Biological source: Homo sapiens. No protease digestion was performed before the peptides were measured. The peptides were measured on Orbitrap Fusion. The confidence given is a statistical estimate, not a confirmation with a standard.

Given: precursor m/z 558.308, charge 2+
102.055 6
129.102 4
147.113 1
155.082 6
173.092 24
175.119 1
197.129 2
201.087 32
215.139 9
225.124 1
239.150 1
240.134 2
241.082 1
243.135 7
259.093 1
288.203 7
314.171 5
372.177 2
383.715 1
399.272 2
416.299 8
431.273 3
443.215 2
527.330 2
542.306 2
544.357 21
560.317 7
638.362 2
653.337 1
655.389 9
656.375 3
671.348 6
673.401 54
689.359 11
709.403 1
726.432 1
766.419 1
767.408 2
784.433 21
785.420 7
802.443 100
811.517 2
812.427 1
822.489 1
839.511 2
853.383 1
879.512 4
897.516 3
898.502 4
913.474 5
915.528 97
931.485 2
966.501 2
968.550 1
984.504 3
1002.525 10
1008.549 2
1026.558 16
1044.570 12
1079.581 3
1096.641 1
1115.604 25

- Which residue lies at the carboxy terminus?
  Leucine or isoleucine (L/I)

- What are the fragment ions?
  288.203 = y2, 416.299 = y3, 544.357 = y4, 673.401 = y5, 802.443 = y6, 915.528 = y7, 1044.570 = y8, 201.087 = b2, 314.171 = b3, 443.215 = b4, 984.504 = b8, 399.272 = y3-NH3, 527.330 = y4-NH3, 655.389 = y5-H2O, 656.375 = y5-NH3, 784.433 = y6-H2O, 785.420 = y6-NH3, 897.516 = y7-H2O, 898.502 = y7-NH3, 1026.558 = y8-H2O, 966.501 = b8-H2O, 173.092 = a2, 1115.604 = parent, 215.139 = internal EL-CO, 225.124 = internal EL-H2O, 241.082 = internal EE-H2O, 243.135 = internal EL, 259.093 = internal EE, 372.177 = internal ELE, 542.306 = internal EQKR, 102.055 = E immonium

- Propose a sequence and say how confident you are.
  {"AELEEQKRL": 0.99}

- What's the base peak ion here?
  The peak at m/z 802.443 is the ion y6, which here means the last 6 residues (EEQKRL), charge 1+.

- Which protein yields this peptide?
  Cingulin (CGN, Q9P2M7), residues 838 to 846.

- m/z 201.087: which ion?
  m/z: 201.087 | Ion: b2 | Description: the first 2 residues (AE), charge 1+

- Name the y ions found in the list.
  y2, y3, y4, y5, y6, y7 and y8.